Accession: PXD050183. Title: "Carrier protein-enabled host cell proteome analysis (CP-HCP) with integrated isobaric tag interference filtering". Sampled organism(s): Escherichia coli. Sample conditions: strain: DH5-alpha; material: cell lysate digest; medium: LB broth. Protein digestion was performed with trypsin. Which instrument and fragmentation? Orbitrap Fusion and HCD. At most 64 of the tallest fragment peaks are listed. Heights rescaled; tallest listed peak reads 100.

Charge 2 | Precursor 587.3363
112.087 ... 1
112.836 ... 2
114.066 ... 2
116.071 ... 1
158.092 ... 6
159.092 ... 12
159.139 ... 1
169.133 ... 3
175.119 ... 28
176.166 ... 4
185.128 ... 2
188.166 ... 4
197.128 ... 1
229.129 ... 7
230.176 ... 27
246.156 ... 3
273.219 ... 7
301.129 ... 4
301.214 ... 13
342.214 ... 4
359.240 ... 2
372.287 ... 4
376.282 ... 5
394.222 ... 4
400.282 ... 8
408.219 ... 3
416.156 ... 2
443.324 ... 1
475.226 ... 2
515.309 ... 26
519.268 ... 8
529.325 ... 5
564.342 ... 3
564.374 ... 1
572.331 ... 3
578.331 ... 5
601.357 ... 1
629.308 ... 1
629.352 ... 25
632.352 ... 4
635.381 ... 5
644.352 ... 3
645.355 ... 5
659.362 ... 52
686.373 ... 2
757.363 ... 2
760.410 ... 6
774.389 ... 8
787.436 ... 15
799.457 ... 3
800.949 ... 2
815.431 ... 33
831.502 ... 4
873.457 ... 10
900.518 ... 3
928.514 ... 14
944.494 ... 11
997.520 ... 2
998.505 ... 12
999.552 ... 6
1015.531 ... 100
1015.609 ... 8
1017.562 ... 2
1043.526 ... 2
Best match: (tmt)-AVDGGWLAR [0.99]
Molecular formula: C50[13C]4H85N14[15N]O14; Intensity explained: 55%; Bond coverage: 8 of 8; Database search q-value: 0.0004; Protein match: 2-dehydro-3-deoxy-D-gluconate 5-dehydrogenase (kduD, P37769); Observed mass: 1172.658 Da; Termini: one end was not made by the enzyme; Residues the ladder does not order: none
Labelled peaks:
m/z 112.087: R-NH3 immonium
m/z 158.092: y1-NH3
m/z 159.092: W immonium
m/z 175.119: y1
m/z 185.128: int LA
m/z 229.129: y2-NH3
m/z 246.156: y2
m/z 273.219: a1
m/z 301.129: int GGW
m/z 301.214: b1
m/z 342.214: y3-NH3
m/z 359.240: y3
m/z 372.287: a2
m/z 400.282: b2
m/z 416.156: int DGGW
m/z 515.309: b3
m/z 572.331: b4
m/z 578.331: precursor-H2O++
m/z 601.357: a5
m/z 629.352: b5
m/z 659.362: y6
m/z 757.363: y7-NH3
m/z 774.389: y7
m/z 787.436: a6
m/z 815.431: b6
m/z 873.457: y8
m/z 900.518: a7
m/z 928.514: b7
m/z 999.552: b8